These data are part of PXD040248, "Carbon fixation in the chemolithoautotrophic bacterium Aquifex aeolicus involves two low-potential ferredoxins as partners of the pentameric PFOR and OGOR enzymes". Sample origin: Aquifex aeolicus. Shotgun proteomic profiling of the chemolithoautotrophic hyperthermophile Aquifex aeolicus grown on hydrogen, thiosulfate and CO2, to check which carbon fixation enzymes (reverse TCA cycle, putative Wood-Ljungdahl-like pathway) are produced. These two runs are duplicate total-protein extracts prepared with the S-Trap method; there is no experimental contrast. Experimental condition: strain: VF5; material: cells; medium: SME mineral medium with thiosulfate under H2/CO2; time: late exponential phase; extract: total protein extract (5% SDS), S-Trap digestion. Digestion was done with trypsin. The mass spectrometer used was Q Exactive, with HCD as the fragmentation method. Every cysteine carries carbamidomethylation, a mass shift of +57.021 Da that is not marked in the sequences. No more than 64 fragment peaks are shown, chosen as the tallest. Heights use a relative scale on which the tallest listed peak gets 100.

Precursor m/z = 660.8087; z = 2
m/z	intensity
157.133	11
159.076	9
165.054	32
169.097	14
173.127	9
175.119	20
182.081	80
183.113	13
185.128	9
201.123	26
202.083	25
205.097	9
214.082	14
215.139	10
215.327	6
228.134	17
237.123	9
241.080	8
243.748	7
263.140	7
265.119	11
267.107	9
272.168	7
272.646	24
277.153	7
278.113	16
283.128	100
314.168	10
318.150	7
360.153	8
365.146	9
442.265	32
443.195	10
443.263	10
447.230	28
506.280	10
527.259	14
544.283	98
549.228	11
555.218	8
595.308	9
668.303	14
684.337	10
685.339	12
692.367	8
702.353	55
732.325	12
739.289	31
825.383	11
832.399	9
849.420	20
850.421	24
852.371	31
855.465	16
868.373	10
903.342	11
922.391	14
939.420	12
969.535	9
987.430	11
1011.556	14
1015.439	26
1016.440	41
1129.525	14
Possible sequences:
#1 INYNYEAAVTY | 0.99
Calculated monoisotopic mass: 1319.6034 Da | Bonds covered: 5 of 10 | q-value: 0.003 | Protein: Flagellin (flaA, O67803) | Measured neutral mass: 1319.603 Da | Peptide ends: one end was not made by the enzyme | Order not fixed by the main ion series: I1-N2, Y3-Y5, E6-A8
Interpreted peaks: y2 (283.128), y1 (182.081), b2 (228.134), b8-NH3 (922.391), b5 (668.303), b8 (939.420), y2-H2O (265.119), int(NYNY) (555.218)